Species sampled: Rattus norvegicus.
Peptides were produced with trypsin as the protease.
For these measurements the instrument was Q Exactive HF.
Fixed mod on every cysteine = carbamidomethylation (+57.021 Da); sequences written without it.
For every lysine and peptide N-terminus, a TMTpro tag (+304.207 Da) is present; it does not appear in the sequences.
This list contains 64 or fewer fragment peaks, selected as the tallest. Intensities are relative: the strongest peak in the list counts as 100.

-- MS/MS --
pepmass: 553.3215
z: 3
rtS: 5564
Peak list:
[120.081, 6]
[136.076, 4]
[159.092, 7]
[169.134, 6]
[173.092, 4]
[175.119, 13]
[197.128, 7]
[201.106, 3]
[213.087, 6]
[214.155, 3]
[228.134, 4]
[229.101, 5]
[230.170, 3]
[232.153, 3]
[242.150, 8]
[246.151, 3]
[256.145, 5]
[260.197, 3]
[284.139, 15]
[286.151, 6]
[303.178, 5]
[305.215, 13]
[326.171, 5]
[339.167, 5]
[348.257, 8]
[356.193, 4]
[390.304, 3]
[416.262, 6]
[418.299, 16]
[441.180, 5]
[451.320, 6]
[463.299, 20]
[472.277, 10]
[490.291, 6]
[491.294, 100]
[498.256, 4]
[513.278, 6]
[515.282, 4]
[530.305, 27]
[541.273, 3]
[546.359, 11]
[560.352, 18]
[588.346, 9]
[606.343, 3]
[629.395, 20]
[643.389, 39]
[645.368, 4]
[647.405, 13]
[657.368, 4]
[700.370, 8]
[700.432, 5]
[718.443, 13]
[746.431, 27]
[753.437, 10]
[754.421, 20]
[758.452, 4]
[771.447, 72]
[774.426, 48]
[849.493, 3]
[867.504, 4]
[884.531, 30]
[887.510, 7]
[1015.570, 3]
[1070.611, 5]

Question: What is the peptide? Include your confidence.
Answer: WPWIQINLQR (confident, 99%)

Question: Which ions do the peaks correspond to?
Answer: Imm-W = 159.092; y1 = 175.119; internal IQ-CO = 214.155; internal IN = 228.134; internal IQ = 242.150; internal PW-CO = 256.145; internal PW = 284.139; y2-NH3 = 286.151; y2 = 303.178; tag ion = 305.215; internal QIN = 356.193; y3 = 416.262; a1 = 463.299; b1 = 491.294; y4-NH3 = 513.278; y4 = 530.305; a2 = 560.352; b2 = 588.346; y5 = 643.389; a3 = 746.431; y6-NH3 = 754.421; y6 = 771.447; b3 = 774.426; y7-NH3 = 867.504; y7 = 884.531; b4 = 887.510; b5 = 1015.570; y8 = 1070.611